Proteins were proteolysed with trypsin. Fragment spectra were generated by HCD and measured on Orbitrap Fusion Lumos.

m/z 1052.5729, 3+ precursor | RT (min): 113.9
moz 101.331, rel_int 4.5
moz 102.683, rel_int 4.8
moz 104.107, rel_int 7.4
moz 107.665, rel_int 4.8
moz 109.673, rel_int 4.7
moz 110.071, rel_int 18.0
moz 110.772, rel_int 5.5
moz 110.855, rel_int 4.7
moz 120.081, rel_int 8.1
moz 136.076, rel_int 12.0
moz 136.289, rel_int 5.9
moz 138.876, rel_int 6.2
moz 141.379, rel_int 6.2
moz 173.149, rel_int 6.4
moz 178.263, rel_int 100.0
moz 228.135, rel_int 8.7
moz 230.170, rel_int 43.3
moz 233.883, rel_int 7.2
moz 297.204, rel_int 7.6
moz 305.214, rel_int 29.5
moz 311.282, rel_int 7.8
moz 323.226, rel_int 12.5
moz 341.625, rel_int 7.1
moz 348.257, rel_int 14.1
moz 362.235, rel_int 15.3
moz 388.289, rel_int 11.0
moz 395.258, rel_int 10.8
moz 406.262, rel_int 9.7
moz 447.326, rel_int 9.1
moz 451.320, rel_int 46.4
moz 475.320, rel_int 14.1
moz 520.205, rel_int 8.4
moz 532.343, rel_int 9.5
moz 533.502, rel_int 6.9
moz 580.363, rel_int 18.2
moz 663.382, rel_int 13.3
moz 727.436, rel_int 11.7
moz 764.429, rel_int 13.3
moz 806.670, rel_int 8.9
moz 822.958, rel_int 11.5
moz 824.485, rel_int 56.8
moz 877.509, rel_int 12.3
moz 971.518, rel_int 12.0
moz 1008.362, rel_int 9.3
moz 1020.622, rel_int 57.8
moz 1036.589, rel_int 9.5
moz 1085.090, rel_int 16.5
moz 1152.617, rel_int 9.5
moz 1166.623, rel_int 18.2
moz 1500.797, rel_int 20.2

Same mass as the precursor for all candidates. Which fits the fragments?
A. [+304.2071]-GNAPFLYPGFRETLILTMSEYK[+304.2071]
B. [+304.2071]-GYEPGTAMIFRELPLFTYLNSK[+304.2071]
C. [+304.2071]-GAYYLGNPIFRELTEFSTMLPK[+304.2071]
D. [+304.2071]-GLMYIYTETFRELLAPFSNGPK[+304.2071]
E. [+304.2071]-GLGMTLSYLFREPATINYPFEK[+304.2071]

[+304.2071]-GLGMTLSYLFREPATINYPFEK[+304.2071] (E). Matching b and y ions: 2 for A, 2 for B, 2 for C, 3 for D and 13 for E.

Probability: 99%
Fragment ions: y4 at 824.485, y1 at 451.320, intact tag at 305.214, b18++ at 1166.623, y2 at 580.363, b17++ at 1085.090, b1 at 362.235, b2 at 475.320, b5 at 764.429, b4 at 663.382, b6 at 877.509, b15++ at 971.518, Imm-Y at 136.076, y3 at 727.436, b3 at 532.343, a2 at 447.326, Imm-F at 120.081